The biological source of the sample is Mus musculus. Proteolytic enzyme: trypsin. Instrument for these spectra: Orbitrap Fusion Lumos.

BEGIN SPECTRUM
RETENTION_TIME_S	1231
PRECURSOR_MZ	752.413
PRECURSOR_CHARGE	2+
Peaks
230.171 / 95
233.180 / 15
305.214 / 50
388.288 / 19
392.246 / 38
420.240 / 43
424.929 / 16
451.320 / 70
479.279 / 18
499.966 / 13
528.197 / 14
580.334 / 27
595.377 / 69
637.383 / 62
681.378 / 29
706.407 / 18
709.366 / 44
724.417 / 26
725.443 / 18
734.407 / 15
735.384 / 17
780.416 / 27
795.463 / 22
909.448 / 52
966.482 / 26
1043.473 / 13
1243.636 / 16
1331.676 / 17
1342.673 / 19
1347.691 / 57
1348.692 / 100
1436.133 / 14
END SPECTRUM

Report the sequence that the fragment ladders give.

The precursor appears at m/z 752.413 with charge 2+; its neutral mass is 1502.811 Da.

With water plus a proton (19.018) as the starting point, the y ladder from the C-terminus reads:
y1 451.320: +432.302 = K(+304.21)
y3 595.377: +144.057 = a gap (could be G + S, in either order)
y4 724.417: +129.040 = E
y5 795.463: +71.046 = A
The gap from the last y ion to the whole peptide (MH+) is 708.36, which corresponds to an unread stretch

Stepping through the b ions from the N-terminus, beginning from a proton (1.007):
b1 392.246: +391.239 = S with the terminal +304.21
b2 479.279: +87.033 = S
b3 580.334: +101.055 = T
b4 709.366: +129.032 = E
b5 780.416: +71.050 = A
b6 909.448: +129.032 = E
b7 966.482: +57.034 = G
Between the last b ion and the whole peptide (MH+ - H2O): 519.33 = a gap (could be K(+304.21) + S, in either order)

b 966.482 plus y 451.320 differs from the neutral mass plus two protons by 87.02 = S

The match is the peptide [+304.2071]-SSTEAEGSK[+304.2071]. Its calculated mass is 1502.807 Da.

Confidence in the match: secure, 99%
Ions assigned:
| m/z | ion |
|---|---|
| 451.320 | y1 |
| 595.377 | y3 |
| 724.417 | y4 |
| 795.463 | y5 |
| 392.246 | b1 |
| 479.279 | b2 |
| 580.334 | b3 |
| 709.366 | b4 |
| 780.416 | b5 |
| 909.448 | b6 |
| 966.482 | b7 |
| 706.407 | y4-H2O |
| 681.378 | a4 |
| 305.214 | cleaved tag |